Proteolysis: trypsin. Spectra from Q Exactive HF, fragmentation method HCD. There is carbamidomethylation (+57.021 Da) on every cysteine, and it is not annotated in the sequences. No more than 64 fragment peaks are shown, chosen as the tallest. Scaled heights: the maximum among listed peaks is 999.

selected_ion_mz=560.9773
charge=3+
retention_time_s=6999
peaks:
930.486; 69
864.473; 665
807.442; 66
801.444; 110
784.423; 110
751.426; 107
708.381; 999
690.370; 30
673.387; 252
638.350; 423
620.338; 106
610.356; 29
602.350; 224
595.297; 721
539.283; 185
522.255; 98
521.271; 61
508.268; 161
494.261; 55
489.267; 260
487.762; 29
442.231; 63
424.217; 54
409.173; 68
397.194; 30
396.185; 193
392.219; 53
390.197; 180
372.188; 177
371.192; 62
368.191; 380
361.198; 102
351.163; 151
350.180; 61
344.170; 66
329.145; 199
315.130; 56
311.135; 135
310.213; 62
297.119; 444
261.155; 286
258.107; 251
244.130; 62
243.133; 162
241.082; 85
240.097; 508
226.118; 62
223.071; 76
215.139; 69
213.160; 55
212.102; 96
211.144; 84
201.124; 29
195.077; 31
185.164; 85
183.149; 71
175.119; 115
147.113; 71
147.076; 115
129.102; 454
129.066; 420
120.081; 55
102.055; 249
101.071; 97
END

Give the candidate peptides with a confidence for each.
QEAPLVLEQALVENK (prob. 99%)

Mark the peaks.
101.071 is a1; 102.055 is imm E; 129.102 is y1-H2O; 147.113 is y1; 240.097 is b2-H2O; 241.082 is b2-NH3; 244.130 is y2-NH3; 258.107 is b2; 261.155 is y2; 310.213 is int. PLV; 311.135 is b3-H2O; 329.145 is b3; 371.192 is int. LEQ; 372.188 is y3-H2O; 390.197 is y3; 392.219 is y7-H2O++; 409.173 is b4-NH3; 442.231 is int. LEQA; 489.267 is y4; 521.271 is b5-H2O; 522.255 is b5-NH3; 539.283 is b5; 602.350 is y5; 610.356 is a6; 620.338 is b6-H2O; 638.350 is b6; 673.387 is y6; 751.426 is b7; 784.423 is y7-NH3; 801.444 is y7; 930.486 is y8
Likely also present: EQGVLSFWR (2+, m/z 561.29): 175.119 is y1; 315.130 is b3; 361.198 is y2; 508.268 is y3; 595.297 is y4; 708.381 is y5; 864.473 is y7